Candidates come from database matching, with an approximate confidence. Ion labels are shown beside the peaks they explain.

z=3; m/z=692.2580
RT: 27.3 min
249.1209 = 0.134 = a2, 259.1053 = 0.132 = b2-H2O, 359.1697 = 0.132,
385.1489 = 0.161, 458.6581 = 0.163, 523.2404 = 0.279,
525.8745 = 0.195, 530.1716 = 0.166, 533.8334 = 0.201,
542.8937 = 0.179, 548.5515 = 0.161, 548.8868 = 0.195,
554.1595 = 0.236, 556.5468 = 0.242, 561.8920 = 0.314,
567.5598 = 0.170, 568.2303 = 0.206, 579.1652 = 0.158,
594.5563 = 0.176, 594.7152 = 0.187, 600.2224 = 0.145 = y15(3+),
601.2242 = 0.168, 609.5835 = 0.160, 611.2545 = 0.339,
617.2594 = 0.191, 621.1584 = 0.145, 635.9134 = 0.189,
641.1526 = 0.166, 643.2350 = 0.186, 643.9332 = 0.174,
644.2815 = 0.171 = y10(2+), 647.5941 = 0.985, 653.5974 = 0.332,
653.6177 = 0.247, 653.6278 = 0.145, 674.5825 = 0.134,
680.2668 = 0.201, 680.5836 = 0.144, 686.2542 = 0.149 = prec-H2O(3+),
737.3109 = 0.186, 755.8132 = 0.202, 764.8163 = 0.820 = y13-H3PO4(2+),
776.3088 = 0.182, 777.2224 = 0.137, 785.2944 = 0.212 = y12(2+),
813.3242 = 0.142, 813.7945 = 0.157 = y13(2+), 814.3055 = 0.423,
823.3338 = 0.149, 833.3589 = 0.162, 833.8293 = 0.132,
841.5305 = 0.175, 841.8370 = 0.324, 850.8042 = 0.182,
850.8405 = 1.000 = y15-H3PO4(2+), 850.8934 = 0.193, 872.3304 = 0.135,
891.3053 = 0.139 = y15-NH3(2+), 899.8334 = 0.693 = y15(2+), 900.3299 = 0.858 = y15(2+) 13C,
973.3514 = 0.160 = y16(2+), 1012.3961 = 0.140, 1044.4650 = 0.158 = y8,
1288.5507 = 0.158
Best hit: EFGDGS[Phospho]DENEMEEHELK - 0.90
Mods: phosphorylation on S6 | Molecular formula: C81H120N21O39PS | Precursor mass error: +0.5 ppm | Matched intensity: 32% | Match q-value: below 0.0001 | Species: Homo sapiens | Precursor neutral mass: 2073.752 Da | Stretches of unproven order: G3-D4, S6-D7, E8-N9, E10-K17

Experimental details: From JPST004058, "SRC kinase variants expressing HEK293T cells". Organism: Homo sapiens. Conditions of this sample: strain: HEK293T; material: cell lysate; extract: TiO2 phosphopeptide enrichment. Protein cleavage by trypsin.